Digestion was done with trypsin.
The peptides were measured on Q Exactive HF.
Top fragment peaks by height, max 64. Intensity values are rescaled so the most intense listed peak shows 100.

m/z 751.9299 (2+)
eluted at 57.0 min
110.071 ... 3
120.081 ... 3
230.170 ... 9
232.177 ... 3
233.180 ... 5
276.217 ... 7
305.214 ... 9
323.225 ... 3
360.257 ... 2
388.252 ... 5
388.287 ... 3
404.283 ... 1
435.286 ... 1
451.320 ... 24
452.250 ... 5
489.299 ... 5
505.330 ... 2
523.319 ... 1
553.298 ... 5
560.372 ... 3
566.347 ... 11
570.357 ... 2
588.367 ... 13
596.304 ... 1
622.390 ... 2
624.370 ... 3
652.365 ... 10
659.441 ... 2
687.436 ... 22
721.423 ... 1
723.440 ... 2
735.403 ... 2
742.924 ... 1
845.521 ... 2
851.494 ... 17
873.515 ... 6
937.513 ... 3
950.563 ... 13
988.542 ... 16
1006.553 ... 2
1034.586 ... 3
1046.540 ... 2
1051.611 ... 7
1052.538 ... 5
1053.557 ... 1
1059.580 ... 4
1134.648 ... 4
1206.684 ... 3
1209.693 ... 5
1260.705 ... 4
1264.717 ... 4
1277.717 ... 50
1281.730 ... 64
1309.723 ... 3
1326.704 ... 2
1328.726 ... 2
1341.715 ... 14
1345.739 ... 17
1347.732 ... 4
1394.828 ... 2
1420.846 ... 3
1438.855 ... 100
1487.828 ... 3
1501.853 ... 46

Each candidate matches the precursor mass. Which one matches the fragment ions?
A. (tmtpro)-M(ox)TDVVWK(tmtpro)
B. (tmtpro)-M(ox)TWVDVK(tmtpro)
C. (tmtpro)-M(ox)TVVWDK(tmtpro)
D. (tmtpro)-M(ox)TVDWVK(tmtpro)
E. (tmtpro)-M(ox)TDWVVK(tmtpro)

C, (tmtpro)-M(ox)TVVWDK(tmtpro). For the b and y ions, the match counts are 6 for A, 6 for B, 10 for C, 8 for D and 6 for E.

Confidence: 99%
Explained peaks: 305.214 (whole tag), 451.320 (y1), 452.250 (b1), 489.299 (b2-CH4SO), 553.298 (b2), 566.347 (y2), 588.367 (b3-CH4SO), 624.370 (a3), 652.365 (b3), 687.436 (b4-CH4SO), 735.403 (y3-NH3), 742.924 (p-H2O²⁺), 851.494 (y4), 873.515 (b5-CH4SO), 937.513 (b5), 950.563 (y5), 988.542 (b6-CH4SO), 1034.586 (y6-NH3), 1051.611 (y6), 1052.538 (b6)